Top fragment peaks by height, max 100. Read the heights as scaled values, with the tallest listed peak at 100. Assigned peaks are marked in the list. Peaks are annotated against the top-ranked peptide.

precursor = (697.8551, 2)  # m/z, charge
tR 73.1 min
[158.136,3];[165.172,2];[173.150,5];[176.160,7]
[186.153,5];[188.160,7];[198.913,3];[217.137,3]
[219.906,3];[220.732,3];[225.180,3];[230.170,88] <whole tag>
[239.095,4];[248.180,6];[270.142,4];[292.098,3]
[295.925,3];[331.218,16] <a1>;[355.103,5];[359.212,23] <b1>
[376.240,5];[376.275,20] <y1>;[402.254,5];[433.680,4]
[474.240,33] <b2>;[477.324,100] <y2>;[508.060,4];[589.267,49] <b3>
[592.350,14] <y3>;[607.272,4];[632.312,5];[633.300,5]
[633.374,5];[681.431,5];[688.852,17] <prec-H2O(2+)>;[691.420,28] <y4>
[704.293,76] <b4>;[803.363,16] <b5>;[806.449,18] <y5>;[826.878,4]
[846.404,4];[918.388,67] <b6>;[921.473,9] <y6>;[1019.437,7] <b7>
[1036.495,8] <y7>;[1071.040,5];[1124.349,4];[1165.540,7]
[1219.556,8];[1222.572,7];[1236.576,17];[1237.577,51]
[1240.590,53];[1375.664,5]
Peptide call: [TMT6plex]-EDDDVDTK[TMT6plex] (prob. 99%)
Calculated monoisotopic mass: 1393.6978 Da
Mass error: -1.6 ppm
Intensity explained: 68%
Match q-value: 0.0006
Source protein: Prothymosin alpha (PTMA, P06454)
Residues: 96-103
Precursor neutral mass: 1393.696 Da
Stretches of unproven order: none

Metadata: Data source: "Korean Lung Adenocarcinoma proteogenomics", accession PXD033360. Source organism: Homo sapiens. The sample: material: lung tissue; clinical group: never-smoker lung adenocarcinoma without EGFR or ALK alteration; extract: tryptic peptides, high-pH reversed-phase fraction, global proteome; fraction: 12. Proteolytic enzyme: trypsin. Instrument: Q Exactive, HCD.